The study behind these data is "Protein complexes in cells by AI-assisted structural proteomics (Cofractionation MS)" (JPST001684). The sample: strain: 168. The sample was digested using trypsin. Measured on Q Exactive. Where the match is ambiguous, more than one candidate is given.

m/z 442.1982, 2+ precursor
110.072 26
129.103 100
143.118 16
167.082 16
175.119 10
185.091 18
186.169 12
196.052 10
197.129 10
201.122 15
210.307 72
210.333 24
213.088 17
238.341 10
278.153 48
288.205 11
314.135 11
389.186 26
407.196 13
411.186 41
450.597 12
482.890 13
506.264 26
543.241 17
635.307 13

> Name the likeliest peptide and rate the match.
M(ox)TEVEMK, high, 99%

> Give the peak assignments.
y1-H2O = 129.103 | b2-CH4SO = 185.091 | y2 = 278.153 | b3-CH4SO = 314.135 | y3-H2O = 389.186 | y3 = 407.196 | y4 = 506.264 | y5 = 635.307

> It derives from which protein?
Putative nitrogen fixation protein YutI (yutI, O32119), residues 34 to 40 (not unique: other genes encoding it, 1).